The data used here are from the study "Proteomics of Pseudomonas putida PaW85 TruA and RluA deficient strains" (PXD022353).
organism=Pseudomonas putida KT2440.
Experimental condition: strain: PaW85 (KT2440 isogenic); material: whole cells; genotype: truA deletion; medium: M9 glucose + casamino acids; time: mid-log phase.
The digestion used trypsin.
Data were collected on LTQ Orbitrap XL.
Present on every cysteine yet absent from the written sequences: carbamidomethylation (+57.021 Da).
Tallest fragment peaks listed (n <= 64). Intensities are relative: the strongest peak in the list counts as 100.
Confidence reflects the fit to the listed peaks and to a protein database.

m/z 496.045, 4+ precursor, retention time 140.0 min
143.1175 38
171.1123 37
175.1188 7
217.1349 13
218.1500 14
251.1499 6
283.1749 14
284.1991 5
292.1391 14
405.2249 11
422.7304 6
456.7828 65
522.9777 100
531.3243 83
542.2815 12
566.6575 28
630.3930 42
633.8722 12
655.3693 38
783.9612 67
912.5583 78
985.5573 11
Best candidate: IGIMPGHIHLPGKVGIVSR
Confidence: good, 90%
PTMs: none; Elemental formula: C90H153N27O21S; Cleavages seen: 7 of 18; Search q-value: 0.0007; From protein: Succinate--CoA ligase [ADP-forming] subunit alpha (sucD, Q88FB3); Precursor neutral mass: 1980.151 Da; Stretches of unproven order: I1-G2, P5-L10, P11-K13, G15-S18
Ions assigned: 143.1175 a2 | 171.1123 b2 | 175.1188 y1 | 251.1499 int HI | 283.1749 int PGK | 284.1991 b3 | 292.1391 int PGH | 405.2249 int PGHI | 456.7828 y9++ | 522.9777 y15+++ | 531.3243 y5 | 542.2815 int PGHIH | 566.6575 y16+++ | 630.3930 y6 | 655.3693 int PGHIHL | 783.9612 y15++ | 912.5583 y9